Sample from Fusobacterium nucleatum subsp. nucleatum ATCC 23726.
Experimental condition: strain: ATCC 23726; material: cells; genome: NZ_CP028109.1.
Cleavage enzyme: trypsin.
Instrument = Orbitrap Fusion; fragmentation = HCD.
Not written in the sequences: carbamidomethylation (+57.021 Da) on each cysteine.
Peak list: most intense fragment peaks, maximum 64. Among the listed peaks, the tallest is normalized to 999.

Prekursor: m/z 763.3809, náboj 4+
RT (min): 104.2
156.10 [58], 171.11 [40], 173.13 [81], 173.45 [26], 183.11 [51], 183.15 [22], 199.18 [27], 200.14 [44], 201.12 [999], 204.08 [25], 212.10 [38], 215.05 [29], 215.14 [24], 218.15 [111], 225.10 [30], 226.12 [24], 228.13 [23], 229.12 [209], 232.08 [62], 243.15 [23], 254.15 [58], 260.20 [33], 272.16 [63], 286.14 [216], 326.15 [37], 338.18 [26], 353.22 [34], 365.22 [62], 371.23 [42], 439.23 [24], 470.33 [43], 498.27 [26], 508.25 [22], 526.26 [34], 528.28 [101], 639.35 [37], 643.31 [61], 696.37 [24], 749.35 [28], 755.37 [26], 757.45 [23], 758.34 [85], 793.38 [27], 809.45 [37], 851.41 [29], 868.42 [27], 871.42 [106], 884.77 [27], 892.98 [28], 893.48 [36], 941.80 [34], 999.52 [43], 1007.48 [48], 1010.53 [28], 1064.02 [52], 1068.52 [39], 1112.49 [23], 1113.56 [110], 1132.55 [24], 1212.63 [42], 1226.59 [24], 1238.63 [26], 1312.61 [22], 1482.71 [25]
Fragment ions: {"a2": 201.12, "b3": 286.14, "b2": 229.12, "y2": 218.15, "y9": 1113.56, "y7": 871.42, "y4": 528.28, "y6": 758.34, "internal GIT": 272.16, "y3": 365.22, "y5": 643.31, "internal GIT-H2O": 254.15, "y18++": 1064.02, "y3++": 183.11, "y17++": 1007.48, "y2-H2O": 200.14, "y8": 999.52, "y10": 1212.63, "internal GITV": 371.23, "internal IG": 171.11, "internal TSH": 326.15, "internal SH": 225.10, "y23+++": 884.77, "internal SHL": 338.18, "b12": 1238.63, "y19+++": 755.37, "y19++": 1132.55, "internal TSHL": 439.23, "internal IT": 215.14, "y21++": 1226.59, "internal NL": 228.13, "internal NK": 243.15}
Peptide candidates:
#1 DIGITVTSHLSNLDEDQVNKIDDYFAK (99%)
Modified residues: none | Chemical formula: C133H208N34O48 | Calculated monoisotopic mass: 3049.4880 Da | Cleavages seen: 17 of 26 | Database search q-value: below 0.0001 | Protein: Translation initiation factor IF-2 (infB, Q8R5Z1) | Species: Fusobacterium nucleatum | Residues the ladder does not order: D1-I2, T5-V6, T7-S8, S11-N12, L13-Q17, A26-K27